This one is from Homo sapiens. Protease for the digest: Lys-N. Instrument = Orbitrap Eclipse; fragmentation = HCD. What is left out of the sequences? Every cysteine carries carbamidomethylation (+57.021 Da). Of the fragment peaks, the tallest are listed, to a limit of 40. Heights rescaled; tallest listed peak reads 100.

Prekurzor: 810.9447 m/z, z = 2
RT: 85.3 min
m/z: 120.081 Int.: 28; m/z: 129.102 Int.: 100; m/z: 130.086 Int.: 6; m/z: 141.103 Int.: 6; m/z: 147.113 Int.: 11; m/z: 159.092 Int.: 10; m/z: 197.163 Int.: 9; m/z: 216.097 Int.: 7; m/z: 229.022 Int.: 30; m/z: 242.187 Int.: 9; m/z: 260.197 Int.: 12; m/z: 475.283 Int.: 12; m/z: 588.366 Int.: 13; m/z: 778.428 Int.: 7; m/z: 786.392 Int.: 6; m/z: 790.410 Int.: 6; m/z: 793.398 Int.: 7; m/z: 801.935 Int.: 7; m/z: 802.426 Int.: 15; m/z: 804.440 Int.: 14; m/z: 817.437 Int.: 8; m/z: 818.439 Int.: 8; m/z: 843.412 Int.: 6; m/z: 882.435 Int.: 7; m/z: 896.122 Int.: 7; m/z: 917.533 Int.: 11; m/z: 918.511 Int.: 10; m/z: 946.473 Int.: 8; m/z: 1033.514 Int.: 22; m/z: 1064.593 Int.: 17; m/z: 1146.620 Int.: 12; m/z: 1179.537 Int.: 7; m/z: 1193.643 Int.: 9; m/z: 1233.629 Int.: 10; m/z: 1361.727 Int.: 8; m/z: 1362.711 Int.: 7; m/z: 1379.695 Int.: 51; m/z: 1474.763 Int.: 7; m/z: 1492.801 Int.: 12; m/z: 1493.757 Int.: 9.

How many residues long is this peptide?
Peptide length = 14 residues.

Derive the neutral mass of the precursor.
In daltons, 1619.875, from (m/z − 1.00728) × 2.

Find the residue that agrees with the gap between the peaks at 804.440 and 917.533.
A difference of 113.093 is observed; it matches leucine or isoleucine (L/I), residue mass 113.084.

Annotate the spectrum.
ion	m/z
y_1+	147.113
y_2+	260.197
y_4+	475.283
y_5+	588.366
y_7+	804.440
y_8+	917.533
y_9+	1064.593
y_10+	1193.643
y_12+	1379.695
y_13+	1492.801
b_2+	242.187
b_7+	817.437
b_8+	918.511
b_9+	1033.514
b_10+	1146.620
b_11+	1233.629
b_13+	1474.763
y_1-H2O+	129.102
y_1-NH3+	130.086
precursor-H2O++	801.935
precursor-NH3++	802.426
internal SQ	216.097
Imm-F	120.081
b_7+ 13C	818.439

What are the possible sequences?
KIGEEFLTDLSQLK - very high, 99%

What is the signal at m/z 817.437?
m/z 817.437 is assigned as b_7+, that is, the first 7 residues (KIGEEFL), charge 1+.

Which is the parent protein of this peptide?
Glycogen phosphorylase, brain form (PYGB, P11216), residues 507 to 520.